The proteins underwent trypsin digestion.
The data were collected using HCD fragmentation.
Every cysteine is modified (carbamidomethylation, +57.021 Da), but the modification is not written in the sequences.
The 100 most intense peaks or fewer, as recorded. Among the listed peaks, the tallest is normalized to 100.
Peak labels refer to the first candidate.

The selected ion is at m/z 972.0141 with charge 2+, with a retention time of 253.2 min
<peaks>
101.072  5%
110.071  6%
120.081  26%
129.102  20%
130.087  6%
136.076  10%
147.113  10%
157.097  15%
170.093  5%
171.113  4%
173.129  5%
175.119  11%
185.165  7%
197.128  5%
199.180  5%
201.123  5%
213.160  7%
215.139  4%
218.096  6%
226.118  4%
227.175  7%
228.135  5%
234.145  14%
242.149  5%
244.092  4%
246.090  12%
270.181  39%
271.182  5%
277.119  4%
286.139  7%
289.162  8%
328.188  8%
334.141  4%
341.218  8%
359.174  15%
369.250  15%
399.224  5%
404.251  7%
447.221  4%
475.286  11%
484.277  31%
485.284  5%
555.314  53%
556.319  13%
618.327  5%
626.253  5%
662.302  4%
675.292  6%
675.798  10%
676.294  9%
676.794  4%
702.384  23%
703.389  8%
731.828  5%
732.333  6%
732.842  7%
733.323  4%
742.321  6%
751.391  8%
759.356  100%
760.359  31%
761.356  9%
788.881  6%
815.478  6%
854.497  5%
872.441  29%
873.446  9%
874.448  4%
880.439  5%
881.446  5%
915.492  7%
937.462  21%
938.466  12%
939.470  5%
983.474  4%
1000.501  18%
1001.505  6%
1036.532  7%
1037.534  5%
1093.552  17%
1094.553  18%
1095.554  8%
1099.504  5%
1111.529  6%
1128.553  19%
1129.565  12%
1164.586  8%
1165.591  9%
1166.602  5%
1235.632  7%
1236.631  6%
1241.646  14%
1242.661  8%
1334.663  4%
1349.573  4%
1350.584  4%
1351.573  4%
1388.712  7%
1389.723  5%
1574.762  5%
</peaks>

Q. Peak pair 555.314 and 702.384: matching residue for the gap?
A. The gap amounts to 147.070; the matching residue is phenylalanine (F) at residue mass 147.068.

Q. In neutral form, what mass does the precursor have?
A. 1942.014 Da [(m/z − 1.00728) × 2].

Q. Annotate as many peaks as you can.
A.
175.12	y1
289.16	y2
662.30	y5
759.36	y6
872.44	y7
1000.50	y8
1128.55	y9
1241.65	y10
1388.71	y11
1574.76	y13
157.10	b1
270.18	b2
369.25	b3
484.28	b4
555.31	b5
702.38	b6
983.47	y8-NH3
1111.53	y9-NH3
129.10	a1
185.17	IV-CO internal
213.16	IV internal
242.15	LQ internal
286.14	VDA internal
328.19	IVD internal
334.14	DAF internal
399.22	IVDA internal
447.22	DAFL internal
101.07	Imm-Q
120.08	Imm-F
271.18	b2 iso1
485.28	b4 iso1
556.32	b5 iso1
703.39	b6 iso1
760.36	y6 iso1
761.36	y6 iso2
873.45	y7 iso1
874.45	y7 iso2
1001.51	y8 iso1
1129.57	y9 iso1
1389.72	y11 iso1

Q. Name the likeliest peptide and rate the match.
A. (carb)-LIVDAFLQQLPNCVNR - near certain